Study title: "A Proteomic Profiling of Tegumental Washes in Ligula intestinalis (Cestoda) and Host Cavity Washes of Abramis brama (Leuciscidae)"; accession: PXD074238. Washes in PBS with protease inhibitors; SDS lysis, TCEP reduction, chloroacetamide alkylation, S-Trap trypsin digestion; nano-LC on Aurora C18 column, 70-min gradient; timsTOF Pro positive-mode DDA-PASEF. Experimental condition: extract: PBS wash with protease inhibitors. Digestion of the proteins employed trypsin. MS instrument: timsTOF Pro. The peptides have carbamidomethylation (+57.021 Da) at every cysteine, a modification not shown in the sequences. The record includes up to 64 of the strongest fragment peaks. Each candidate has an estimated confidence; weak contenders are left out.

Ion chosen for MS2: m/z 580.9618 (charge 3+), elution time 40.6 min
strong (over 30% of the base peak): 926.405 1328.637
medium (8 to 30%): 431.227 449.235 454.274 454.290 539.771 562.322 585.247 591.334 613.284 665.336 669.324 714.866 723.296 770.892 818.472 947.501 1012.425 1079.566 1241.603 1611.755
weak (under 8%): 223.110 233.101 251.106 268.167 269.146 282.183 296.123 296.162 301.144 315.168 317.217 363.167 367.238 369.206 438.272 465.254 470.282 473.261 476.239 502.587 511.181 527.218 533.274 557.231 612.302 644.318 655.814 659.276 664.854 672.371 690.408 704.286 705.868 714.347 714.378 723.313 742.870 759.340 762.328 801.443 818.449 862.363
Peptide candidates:
#1 EALVSYMEQVHHGIK - near certain, 99%
Mods: none
Chemical formula: C77H121N21O23S
Precursor neutral mass: 1739.864 Da
Residues the ladder does not order: E1-A2, G13-K15
Explained peaks: 317.22 y3; 454.27 y4; 591.33 y5; 690.41 y6; 818.47 y7; 947.50 y8; 539.77 y9++; 1241.60 y10; 1328.64 y11; 714.35 y12++; 770.89 y13++; 644.32 b11++; 801.44 y7-NH3; 465.25 y8-H2O++; 612.30 y10-H2O++; 655.81 y11-H2O++; 296.16 b3-H2O; 511.18 int SYME